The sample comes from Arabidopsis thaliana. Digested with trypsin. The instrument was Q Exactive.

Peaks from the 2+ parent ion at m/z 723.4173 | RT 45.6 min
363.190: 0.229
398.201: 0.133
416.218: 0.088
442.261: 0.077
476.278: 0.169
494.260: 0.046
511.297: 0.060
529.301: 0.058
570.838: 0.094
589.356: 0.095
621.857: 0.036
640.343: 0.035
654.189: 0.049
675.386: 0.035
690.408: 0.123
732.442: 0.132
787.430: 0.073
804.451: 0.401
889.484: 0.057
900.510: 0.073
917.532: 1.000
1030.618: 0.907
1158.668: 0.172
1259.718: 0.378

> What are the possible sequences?
SVTQILNTLLSEK
How sure: 99%
Close rivals: none close

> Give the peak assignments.
363.190	y3
398.201	b4-H2O
416.218	b4
476.278	y4
511.297	b5-H2O
529.301	b5
570.838	y10-H2O 2+
589.356	y5
621.857	y11-NH3 2+
690.408	y6
787.430	y7-NH3
804.451	y7
900.510	y8-NH3
917.532	y8
1030.618	y9
1158.668	y10
1259.718	y11

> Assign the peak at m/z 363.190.
The identity of the m/z 363.190 peak is y3: the last 3 residues (SEK), charge 1+.

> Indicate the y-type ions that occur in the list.
y3, y4, y5, y6, y7, y8, y9, y10 and y11.

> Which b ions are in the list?
b4 and b5.